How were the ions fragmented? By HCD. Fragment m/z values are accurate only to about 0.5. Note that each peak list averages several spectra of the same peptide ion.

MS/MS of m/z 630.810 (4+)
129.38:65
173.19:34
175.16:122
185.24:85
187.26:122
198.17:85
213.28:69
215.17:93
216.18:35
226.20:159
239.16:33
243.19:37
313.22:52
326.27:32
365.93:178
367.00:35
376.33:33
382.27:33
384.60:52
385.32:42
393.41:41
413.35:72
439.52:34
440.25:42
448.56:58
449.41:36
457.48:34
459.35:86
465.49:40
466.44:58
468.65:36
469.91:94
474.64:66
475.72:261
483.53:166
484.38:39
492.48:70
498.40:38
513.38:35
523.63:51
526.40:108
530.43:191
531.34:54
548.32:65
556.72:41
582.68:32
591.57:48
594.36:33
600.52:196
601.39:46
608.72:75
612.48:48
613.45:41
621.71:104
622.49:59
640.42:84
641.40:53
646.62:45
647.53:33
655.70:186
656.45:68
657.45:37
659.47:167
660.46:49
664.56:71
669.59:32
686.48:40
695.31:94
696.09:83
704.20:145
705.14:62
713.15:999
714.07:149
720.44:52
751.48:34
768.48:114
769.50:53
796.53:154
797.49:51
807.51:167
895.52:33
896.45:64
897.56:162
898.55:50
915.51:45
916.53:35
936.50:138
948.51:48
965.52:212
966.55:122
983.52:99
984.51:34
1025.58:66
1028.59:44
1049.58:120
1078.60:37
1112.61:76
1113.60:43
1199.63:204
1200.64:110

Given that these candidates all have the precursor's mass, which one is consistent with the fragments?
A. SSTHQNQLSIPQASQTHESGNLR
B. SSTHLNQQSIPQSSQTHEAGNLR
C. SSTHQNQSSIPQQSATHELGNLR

B, which is SSTHLNQQSIPQSSQTHEAGNLR.

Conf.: almost certain, 99%
Peak labels:
175.16 → b(2) or y(1)
413.35 → b(4)
459.35 → y(4)
475.72 → y(13)^3
526.40 → b(5)
530.43 → y(5)
531.34 → y(5) isotope
600.52 → y(11)^2
621.71 → b(17)^3 or y(17)-H2O^3
640.42 → b(6)
659.47 → y(6)
660.46 → y(6) isotope
713.15 → y(13)^2
751.48 → b(7)-NH3
768.48 → b(7)
796.53 → y(7)
797.49 → y(7) isotope
896.45 → b(8)
897.56 → y(8)
898.55 → y(8) isotope
965.52 → b(9)-H2O
983.52 → b(9)
984.51 → b(9) isotope
1025.58 → y(9)
1078.60 → b(10)-H2O
1112.61 → y(10)
1113.60 → y(10) isotope
1199.63 → y(11)
1200.64 → y(11) isotope